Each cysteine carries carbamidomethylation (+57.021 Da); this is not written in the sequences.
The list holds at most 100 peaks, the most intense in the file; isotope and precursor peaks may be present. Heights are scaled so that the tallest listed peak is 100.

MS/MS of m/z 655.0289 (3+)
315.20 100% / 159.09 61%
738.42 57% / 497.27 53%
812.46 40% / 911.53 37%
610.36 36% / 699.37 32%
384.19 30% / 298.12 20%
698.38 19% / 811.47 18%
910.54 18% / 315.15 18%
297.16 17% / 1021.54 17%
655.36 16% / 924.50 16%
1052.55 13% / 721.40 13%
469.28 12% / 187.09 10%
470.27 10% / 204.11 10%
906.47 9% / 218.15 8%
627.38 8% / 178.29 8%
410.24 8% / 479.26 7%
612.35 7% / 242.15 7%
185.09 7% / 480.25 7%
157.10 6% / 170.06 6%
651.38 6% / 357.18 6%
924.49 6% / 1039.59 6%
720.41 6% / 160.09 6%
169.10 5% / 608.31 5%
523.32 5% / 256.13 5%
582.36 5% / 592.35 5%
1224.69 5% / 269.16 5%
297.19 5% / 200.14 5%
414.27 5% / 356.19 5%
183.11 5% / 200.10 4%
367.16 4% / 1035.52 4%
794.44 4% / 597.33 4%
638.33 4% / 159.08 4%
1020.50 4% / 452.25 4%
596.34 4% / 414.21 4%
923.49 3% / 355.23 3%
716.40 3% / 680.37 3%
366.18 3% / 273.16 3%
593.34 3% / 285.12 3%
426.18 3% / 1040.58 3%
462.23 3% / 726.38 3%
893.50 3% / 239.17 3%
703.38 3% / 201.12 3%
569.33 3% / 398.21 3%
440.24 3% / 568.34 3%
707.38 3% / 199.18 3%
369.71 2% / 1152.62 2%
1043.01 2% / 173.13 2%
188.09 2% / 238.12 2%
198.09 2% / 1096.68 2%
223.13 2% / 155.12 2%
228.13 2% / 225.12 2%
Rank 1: SPAQILQWQVLSN[Ammonia-loss]TVPAK
Conf.: 70%
Peak identities: 157.10 [a2], 159.09 [imm(W)], 160.09 [imm(W) 13C], 169.10 [int PA], 185.09 [b2], 200.10 [int AQ], 200.14 [y2-H2O], 201.12 [y2-NH3], 218.15 [y2], 228.13 [a3], 238.12 [b3-H2O], 242.15 [int QI], 256.13 [b3], 297.16 [int PAQ], 297.19 [y3-H2O], 315.15 [int QW], 315.20 [y3], 355.23 [int QIL], 356.19 [a4], 366.18 [b4-H2O], 367.16 [b4-NH3], 384.19 [b4], 410.24 [int PAQI], 414.21 [int WQV], 414.27 [y4], 469.28 [a5], 479.26 [b5-H2O], 480.25 [b5-NH3], 497.27 [b5], 523.32 [int PAQIL], 582.36 [a6], 592.35 [b6-H2O], 593.34 [b6-NH3], 610.36 [b6], 612.35 [y6], 651.38 [int PAQILQ], 699.37 [y7], 720.41 [b7-H2O], 721.40 [b7-NH3], 738.42 [b7], 794.44 [y8-H2O], 812.46 [y8], 893.50 [y9-H2O], 906.47 [b8-H2O], 911.53 [y9], 924.49 [b8], 1035.52 [b9-NH3], 1039.59 [y10], 1052.55 [b9]

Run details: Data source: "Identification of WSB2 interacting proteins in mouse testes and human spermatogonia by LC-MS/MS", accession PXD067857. Species listed for the study: Homo sapiens and Mus musculus. Sample conditions: material: spermatogonia cell line lysate; treatment: control IgG pull-down. Proteins were digested with trypsin. Acquisition was done on Orbitrap Fusion Lumos. The software merged each recognised isotope cluster into one peak at charge 1.